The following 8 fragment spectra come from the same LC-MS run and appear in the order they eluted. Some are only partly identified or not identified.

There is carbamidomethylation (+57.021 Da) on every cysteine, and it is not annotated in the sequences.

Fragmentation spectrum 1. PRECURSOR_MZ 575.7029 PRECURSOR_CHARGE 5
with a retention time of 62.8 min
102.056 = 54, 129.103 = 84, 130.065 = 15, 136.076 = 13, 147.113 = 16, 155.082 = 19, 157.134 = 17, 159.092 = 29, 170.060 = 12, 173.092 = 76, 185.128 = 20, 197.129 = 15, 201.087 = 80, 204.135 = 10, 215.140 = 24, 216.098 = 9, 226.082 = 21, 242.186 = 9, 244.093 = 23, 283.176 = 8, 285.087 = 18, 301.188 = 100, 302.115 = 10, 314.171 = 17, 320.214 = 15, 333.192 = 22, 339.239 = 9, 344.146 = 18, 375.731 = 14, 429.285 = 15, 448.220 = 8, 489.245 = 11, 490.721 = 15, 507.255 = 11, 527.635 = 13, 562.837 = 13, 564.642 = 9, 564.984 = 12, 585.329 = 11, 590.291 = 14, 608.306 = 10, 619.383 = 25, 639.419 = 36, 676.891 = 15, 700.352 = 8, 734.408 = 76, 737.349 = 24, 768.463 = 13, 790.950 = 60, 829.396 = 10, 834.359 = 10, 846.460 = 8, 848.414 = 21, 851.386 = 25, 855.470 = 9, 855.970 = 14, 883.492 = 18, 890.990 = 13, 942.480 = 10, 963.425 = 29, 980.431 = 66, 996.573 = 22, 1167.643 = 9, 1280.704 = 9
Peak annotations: y1 +K = 147.113, y2 +G = 204.135, y3 +P = 301.188, y4 +K = 429.285, y6 +PI = 639.419, y6^2 = 320.214, y7 +E = 768.463, y8 +D = 883.492, y9 +L = 996.573, y10^2 +K = 562.837, y11^2 +I = 619.383, y12^2 +D = 676.891, y13^2 +N(deam) = 734.408, y14^2 +L = 790.950, y14^3 = 527.635, y15^2 +E = 855.470, y16^2 +A = 890.990, b4 = 507.255, b5 +T = 608.306, b6 +E = 737.349, b7 +N = 851.386, b8 +E = 980.431, b8^2 = 490.721, y1-H2O = 129.103, y3-H2O = 283.176, y7-H2O^2 = 375.731, y15-H2O^2 = 846.460, b4-H2O = 489.245, b5-H2O = 590.291, b7-NH3 = 834.359, int(PG) = 155.082, int(IA-CO) = 157.134, int(AE-CO) = 173.092, int(IA) = 185.128, int(AE) = 201.087, int(NT) = 216.098, int(EN-H2O) = 226.082, int(IK) = 242.186, int(EN) = 244.093, int(EIA) = 314.171, int(PIK) = 339.239, int(LN(deam)D) = 344.146, immonium E = 102.056, immonium Y = 136.076, y15^2+i = 855.970
Match: KYNTTENEIAELN(deam)DIKLDEPIKPGK selected as M+1
Conf.: 90%

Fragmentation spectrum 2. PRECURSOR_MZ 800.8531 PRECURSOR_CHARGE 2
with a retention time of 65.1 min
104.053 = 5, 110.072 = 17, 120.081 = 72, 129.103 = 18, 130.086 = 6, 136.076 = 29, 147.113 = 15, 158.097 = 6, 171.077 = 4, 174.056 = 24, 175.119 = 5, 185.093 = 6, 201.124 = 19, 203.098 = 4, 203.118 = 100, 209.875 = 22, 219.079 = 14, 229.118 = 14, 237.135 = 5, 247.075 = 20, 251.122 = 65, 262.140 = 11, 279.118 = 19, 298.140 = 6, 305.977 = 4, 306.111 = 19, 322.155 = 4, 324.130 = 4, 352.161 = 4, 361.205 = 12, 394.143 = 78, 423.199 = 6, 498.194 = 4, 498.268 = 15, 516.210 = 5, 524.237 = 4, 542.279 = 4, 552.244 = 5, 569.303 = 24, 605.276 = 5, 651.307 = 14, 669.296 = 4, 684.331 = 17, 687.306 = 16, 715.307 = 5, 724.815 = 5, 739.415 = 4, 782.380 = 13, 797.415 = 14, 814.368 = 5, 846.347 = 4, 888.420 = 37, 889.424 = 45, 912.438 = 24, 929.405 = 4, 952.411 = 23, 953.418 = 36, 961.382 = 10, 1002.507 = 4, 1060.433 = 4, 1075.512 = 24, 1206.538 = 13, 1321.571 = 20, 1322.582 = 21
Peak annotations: y1 +K = 147.113, y2 +D = 262.140, y3 +V = 361.205, y4 +H = 498.268, y5 +A = 569.303, y6 +D = 684.331, y7 +L = 797.415, y8 +D = 912.438, y9 +Y = 1075.512, y10 +M = 1206.538, y11 +D = 1321.571, b2 +FM = 279.118, b3 +D = 394.143, y1-H2O = 129.103, y1-NH3 = 130.086, a2 = 251.122, int(DL-CO) = 201.124, int(MD-CO) = 219.079, int(DL) = 229.118, int(HV) = 237.135, int(MD) = 247.075, int(DAH) = 324.130, int(HVD) = 352.161, int(DAHV) = 423.199, immonium M = 104.053, immonium H = 110.072, immonium F = 120.081, immonium Y = 136.076, y11+i = 1322.582
Match: FMDMYDLDAHVDK selected as M+1
Conf.: 90%

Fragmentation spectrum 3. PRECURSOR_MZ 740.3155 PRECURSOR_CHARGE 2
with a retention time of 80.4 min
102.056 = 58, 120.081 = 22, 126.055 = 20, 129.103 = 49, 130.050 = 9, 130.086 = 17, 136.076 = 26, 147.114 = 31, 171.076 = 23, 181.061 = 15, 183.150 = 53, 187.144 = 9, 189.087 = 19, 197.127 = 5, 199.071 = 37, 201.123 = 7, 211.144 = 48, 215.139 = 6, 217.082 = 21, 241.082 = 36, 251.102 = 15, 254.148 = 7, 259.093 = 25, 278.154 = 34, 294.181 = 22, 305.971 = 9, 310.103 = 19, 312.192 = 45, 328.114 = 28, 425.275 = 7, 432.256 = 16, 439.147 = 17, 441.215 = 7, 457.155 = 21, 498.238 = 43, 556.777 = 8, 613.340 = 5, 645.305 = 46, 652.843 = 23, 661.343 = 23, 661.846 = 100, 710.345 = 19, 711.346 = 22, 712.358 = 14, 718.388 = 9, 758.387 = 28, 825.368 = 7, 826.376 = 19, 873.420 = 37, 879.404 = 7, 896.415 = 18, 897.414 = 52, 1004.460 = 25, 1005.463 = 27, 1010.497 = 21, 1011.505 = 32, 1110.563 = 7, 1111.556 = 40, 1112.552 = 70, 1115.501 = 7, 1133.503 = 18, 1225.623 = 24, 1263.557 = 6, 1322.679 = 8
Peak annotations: y1 +K = 147.114, y2 +M = 278.154, y3 +Y = 441.215, y4 +G = 498.238, y5 +F = 645.305, y6 +L = 758.387, y7 +D = 873.420, y8 +M = 1004.460, y9 +E = 1133.503, b2 +ES = 217.082, y1-H2O = 129.103, y1-NH3 = 130.086, y9-H2O = 1115.501, b2-H2O = 199.071, b3-H2O = 328.114, b4-H2O = 457.155, a1 = 102.056, a2 = 189.087, immonium F = 120.081, immonium Y = 136.076, y8+i = 1005.463
Match: ESEEMDLFGYMK selected as M+1
Conf.: 99%

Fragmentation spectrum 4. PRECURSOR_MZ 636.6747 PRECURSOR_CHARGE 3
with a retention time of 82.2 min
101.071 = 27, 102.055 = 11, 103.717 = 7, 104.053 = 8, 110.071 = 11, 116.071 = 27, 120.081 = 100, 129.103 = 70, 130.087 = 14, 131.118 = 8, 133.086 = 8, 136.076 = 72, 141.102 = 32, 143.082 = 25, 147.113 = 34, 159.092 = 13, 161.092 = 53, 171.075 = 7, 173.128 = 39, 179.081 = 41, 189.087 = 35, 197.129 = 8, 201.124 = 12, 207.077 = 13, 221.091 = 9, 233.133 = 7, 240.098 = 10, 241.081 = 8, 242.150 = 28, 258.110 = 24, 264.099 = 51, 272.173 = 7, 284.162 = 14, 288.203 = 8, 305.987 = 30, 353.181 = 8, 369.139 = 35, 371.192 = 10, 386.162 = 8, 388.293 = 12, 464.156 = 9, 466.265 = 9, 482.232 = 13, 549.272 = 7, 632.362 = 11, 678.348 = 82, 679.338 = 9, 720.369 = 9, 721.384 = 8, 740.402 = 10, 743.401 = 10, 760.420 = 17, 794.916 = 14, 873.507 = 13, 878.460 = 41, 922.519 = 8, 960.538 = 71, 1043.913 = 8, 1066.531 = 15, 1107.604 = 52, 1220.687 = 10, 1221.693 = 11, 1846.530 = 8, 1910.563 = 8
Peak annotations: y1 +K = 147.113, y3 +LK = 388.293, y5 +DE = 632.362, y6 +Q = 760.420, y7 +L = 873.507, y8 +S = 960.538, y9 +F = 1107.604, y10 +L = 1220.687, b2 +TS = 189.087, y1-H2O = 129.103, y1-NH3 = 130.087, y13-NH3^2 = 794.916, b2-H2O = 171.075, b3-H2O = 284.162, a2 = 161.092, int(LQE-H2O) = 353.181, int(LQE) = 371.192, immonium Q = 101.071, immonium E = 102.055, immonium F = 120.081, y10+i = 1221.693
Match: TSLQEQLFSLQDELKK selected as M+1
Conf.: 98%

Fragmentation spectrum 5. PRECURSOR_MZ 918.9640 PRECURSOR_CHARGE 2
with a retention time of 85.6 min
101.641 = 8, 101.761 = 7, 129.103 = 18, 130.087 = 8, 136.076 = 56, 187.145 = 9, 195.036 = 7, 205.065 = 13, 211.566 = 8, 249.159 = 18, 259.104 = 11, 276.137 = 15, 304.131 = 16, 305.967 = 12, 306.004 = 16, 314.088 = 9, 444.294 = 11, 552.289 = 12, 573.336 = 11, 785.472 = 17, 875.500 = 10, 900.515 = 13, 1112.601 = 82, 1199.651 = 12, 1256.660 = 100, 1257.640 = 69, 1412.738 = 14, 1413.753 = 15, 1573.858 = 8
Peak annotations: y4 = 444.294, y5 +E = 573.336, y8 +DLV = 900.515, y10 +PD = 1112.601, y11 +S = 1199.651, y12 +G = 1256.660, y14 +GV = 1412.738, a2 = 249.159, int(M(ox)G) = 205.065, int(M(ox)GV) = 304.131, immonium Y = 136.076, y14+i = 1413.753
Match: YLM(ox)GVGSPDDLVEGVIR selected as M+1
Conf.: 99%

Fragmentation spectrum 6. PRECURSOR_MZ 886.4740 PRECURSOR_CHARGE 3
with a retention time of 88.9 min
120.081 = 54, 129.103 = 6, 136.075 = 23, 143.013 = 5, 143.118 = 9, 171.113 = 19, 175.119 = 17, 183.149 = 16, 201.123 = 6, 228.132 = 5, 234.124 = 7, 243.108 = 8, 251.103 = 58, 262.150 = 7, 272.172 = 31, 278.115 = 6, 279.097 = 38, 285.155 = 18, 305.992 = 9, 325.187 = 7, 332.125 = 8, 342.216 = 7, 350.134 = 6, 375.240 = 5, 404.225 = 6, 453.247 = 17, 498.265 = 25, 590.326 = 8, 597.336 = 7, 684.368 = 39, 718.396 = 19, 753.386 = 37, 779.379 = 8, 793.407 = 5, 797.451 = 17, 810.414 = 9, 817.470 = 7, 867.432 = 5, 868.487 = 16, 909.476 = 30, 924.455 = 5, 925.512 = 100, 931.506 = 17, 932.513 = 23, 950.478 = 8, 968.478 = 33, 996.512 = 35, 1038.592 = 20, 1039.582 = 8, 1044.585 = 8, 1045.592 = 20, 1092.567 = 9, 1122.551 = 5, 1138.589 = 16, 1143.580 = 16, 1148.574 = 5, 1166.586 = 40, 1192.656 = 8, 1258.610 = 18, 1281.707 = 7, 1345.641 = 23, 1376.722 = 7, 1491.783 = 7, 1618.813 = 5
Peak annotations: y1 +R = 175.119, y2 +P = 272.172, y4 +PE = 498.265, y5 +V = 597.336, y6 +S = 684.368, y7 +I = 797.451, y8 +A = 868.487, y9 +G = 925.512, y10 +I = 1038.592, b6 = 810.414, b7 +G = 867.432, b8 +T = 968.478, b10 +PT = 1166.586, b12 +PI = 1376.722, b14 +NQ = 1618.813, b8-H2O = 950.478, b10-H2O = 1148.574, a10 = 1138.589, int(IG-CO) = 143.118, int(IG) = 171.113, int(IS) = 201.123, int(IN) = 228.132, int(NQ) = 243.108, int(DY-CO) = 251.103, int(DY) = 279.097, int(PIN) = 325.187, int(PINQ) = 453.247, immonium Y = 136.075
Match: IRVDYYGTPTPINQIGAISVPEPR selected as M+1
Conf.: 98%

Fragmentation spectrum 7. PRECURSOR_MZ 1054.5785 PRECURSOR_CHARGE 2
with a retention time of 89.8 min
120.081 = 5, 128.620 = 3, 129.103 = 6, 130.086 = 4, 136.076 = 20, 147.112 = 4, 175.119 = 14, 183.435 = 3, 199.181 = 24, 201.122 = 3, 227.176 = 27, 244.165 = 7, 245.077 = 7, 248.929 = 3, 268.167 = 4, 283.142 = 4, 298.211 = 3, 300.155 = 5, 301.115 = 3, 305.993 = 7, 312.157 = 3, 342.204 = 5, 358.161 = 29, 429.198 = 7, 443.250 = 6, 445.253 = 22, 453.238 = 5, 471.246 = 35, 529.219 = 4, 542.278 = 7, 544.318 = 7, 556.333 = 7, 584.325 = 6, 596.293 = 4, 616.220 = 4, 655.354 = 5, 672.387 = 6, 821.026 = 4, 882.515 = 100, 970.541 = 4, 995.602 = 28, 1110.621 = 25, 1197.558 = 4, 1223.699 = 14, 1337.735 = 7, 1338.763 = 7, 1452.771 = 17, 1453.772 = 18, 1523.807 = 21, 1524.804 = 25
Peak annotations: y1 +R = 175.119, y5 = 445.253, y6 +V = 544.318, y7 +Q = 672.387, y9 +PI = 882.515, y10 +I = 995.602, y11 +D = 1110.621, y12 +I = 1223.699, y13 +N = 1337.735, y14 +N(deam) = 1452.771, y15 +A = 1523.807, b2 +II = 227.176, b4 +ED = 471.246, b5 +I = 584.325, b6 +A = 655.354, b4-H2O = 453.238, a2 = 199.181, a4 = 443.250, a5 = 556.333, int(ED) = 245.077, int(DIA) = 300.155, int(AN(deam)N) = 301.115, int(IDI) = 342.204, int(IED) = 358.161, int(EDIA) = 429.198, y14+i = 1453.772, y15+i = 1524.804
Match: IIEDIAN(deam)NIDIPIQVGGGVR selected as M+1
Conf.: 80%
Other possibilities: IIEDIANN(deam)IDIPIQVGGGVR selected as M+1 - 10%

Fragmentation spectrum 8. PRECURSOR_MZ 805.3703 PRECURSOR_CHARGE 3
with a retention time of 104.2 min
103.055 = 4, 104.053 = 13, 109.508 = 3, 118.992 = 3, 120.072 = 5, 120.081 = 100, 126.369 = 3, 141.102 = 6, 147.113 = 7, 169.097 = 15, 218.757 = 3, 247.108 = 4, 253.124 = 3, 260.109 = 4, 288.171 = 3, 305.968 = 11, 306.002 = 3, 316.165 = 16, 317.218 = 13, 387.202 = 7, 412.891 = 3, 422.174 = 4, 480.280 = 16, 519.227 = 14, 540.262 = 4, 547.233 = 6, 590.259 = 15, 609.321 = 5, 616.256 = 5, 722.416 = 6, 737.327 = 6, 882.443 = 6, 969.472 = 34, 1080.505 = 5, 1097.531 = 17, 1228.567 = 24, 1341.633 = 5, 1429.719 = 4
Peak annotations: y1 +K = 147.113, y3 +GL = 317.218, y4 +Y = 480.280, y5 +E = 609.321, y6 +L = 722.416, y7 +C = 882.443, y8 +S = 969.472, y9 +Q = 1097.531, y10 +M = 1228.567, y9-NH3 = 1080.505, y9-H2O^2 = 540.262, b3-NH3 = 422.174, b4-NH3 = 519.227, b5-NH3 = 590.259, b6-NH3 = 737.327, int(PA-CO) = 141.102, int(PA) = 169.097, int(FPA) = 316.165, int(PAFA) = 387.202, int(PAFAC) = 547.233, immonium M = 104.053, immonium F = 120.081
Match: QYFPAFACSIMQSCLEYGLK selected as M+1
Conf.: 70%
Other possibilities: Q(deam)YFPAFACSIMQSCLEYGLK - 30%
Deamidation and a 13C precursor both add about 1 Da.

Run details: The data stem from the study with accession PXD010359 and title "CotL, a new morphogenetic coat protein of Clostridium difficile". Organism of origin: Clostridioides difficile 630. Spore protein pellets in 8 M urea/100 mM NH4HCO3, sonicated, reduced (TCEP), alkylated (iodoacetamide), digested with Lys-C then trypsin, C18 desalted; nLC-1000 coupled to Q Exactive HF, DDA. Enzyme: trypsin. Which instrument and fragmentation? Q Exactive HF and HCD.